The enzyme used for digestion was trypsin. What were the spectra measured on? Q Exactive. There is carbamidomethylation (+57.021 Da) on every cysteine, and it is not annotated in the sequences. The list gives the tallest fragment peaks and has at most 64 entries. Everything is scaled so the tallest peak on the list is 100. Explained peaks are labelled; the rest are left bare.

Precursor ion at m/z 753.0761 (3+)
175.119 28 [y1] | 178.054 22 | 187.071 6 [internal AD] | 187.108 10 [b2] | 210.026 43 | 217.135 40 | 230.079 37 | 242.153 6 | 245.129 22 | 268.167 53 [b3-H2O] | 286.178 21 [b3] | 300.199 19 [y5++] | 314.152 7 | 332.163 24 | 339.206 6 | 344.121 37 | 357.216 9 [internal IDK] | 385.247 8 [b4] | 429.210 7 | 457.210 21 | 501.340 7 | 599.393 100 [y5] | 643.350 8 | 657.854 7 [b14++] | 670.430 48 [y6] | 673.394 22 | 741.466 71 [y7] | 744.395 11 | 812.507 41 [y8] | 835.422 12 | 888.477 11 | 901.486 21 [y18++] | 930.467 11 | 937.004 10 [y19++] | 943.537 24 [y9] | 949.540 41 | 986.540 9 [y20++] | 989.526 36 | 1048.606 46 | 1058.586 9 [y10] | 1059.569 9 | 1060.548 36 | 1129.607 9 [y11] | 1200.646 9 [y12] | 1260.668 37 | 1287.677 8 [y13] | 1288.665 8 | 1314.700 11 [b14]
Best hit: VSVVATGIDKSAADMAAAPLTIR
Confidence: confident
Theoretical neutral mass: 2256.2148 Da
Error: -3.7 ppm
Bonds covered: 14 of 22
Measured neutral mass: 2256.206 Da
Residues the ladder does not order: V1-S2, T6-K10, P19-I22
Looks chimeric with: NDNIVYIGDLIQK, 2+, precursor 752.90. Ions: b2 at 230.08, b3 at 344.12, b4 at 457.21, y4 at 501.34, y6 at 673.39, y8 at 949.54, y9 at 1048.61